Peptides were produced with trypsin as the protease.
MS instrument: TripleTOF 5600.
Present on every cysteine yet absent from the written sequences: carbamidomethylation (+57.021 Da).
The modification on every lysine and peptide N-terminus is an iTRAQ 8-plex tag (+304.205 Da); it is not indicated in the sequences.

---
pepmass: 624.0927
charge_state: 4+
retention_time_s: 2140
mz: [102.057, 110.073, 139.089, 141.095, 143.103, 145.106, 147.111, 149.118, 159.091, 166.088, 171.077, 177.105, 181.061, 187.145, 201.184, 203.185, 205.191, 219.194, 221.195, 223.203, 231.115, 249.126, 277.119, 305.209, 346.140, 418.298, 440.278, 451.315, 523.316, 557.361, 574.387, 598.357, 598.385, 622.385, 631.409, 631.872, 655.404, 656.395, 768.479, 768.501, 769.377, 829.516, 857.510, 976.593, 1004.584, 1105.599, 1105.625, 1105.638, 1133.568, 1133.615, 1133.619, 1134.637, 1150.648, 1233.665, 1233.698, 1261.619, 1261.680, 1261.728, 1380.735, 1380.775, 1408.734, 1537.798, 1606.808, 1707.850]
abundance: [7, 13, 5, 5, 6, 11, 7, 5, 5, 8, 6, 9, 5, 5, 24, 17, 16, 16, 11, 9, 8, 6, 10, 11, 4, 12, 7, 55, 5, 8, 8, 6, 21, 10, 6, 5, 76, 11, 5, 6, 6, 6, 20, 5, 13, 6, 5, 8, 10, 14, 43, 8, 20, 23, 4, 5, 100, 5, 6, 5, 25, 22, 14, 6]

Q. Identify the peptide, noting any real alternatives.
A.
1. IRPGEFEQFESTIGFK	near certain

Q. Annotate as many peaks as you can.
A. 1261.680 (b8); 655.404 (y3); 451.315 (y1); 1133.619 (b7); 1408.734 (b9); 1537.798 (b10); 598.385 (y2); 857.510 (b5); 1606.808 (b11-H2O); 1004.584 (b6); 418.298 (b1); 305.209 (tag ion); 277.119 (int(EF)); 557.361 (b2-NH3); 574.387 (b2); 1707.850 (b12-H2O); 768.501 (y4); 829.516 (a5); 1105.625 (a7)

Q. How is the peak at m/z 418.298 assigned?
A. m/z 418.298: b1, the first residue (I), charge 1+.

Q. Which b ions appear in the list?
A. b1, b2, b5, b6, b7, b8, b9 and b10.

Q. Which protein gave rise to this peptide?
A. FERM domain-containing protein (EPB41L3, A0ABI7W948), residues 374 to 389.

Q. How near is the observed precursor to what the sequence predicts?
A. We calculate m/z 624.0954, so the error is -4.3 ppm.